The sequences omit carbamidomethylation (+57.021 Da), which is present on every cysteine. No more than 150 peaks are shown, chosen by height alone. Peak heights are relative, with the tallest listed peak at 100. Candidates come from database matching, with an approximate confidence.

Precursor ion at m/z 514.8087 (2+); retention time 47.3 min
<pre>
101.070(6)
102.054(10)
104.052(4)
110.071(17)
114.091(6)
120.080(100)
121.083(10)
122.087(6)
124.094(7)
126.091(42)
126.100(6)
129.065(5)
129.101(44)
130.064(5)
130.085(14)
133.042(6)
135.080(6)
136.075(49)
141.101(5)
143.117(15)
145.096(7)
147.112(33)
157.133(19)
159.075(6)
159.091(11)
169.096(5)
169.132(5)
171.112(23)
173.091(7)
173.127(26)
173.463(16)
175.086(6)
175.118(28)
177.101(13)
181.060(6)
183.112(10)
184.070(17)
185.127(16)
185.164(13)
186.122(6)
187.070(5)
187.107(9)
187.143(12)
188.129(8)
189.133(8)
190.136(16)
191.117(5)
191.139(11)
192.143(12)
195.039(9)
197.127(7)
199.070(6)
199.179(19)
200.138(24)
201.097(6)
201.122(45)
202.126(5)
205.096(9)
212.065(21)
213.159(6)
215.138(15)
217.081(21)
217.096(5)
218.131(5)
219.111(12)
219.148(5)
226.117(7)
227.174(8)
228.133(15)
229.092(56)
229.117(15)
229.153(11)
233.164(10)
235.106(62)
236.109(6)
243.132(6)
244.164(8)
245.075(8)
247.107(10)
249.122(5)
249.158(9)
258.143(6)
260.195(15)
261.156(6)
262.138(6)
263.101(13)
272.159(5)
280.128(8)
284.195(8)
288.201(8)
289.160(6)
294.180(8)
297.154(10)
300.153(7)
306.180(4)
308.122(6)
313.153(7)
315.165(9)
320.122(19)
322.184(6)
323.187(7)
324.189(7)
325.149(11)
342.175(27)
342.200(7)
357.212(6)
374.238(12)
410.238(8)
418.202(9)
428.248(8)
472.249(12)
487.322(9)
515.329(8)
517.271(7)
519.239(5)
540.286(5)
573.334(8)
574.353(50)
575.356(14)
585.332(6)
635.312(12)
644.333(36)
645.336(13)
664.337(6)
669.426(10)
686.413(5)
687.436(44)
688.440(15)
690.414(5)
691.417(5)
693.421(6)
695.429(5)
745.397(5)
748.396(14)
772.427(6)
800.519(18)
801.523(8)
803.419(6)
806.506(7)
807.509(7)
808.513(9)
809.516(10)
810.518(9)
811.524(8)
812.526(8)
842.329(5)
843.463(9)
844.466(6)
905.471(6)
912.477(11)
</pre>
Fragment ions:
* 147.112 = y1
* 260.195 = y2
* 374.238 = y3
* 487.322 = y4
* 244.164 = y4^2
* 574.353 = y5
* 687.436 = y6
* 800.519 = y7
* 229.092 = b2
* 342.175 = b3
* 129.101 = y1-H2O
* 130.085 = y1-NH3
* 357.212 = y3-NH3
* 669.426 = y6-H2O
* 212.065 = b2-NH3
* 325.149 = b3-NH3
* 201.097 = a2
* 297.154 = internal SLN-H2O
* 315.165 = internal SLN
* 428.248 = internal NLLS
* 575.356 = y5 M+1
* 688.440 = y6 M+1
* 801.523 = y7 M+1
Candidate peptides: {"NNLLSLNLK": "99%"}
Modified residues: none
Formula: C45H81N13O14
Share of listed intensity explained: 24%
Order not fixed by the main ion series: none

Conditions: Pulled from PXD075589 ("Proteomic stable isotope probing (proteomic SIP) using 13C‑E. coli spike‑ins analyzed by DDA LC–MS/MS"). The sample: organism: mouse gut microbiome with Escherichia coli spike-in; material: feces peptides spiked with E. coli peptides; treatment: 13C-labeled E. coli peptide spike-in; dose: 50 atom% 13C. Proteolysis was carried out with trypsin. Measured on Orbitrap Fusion (HCD).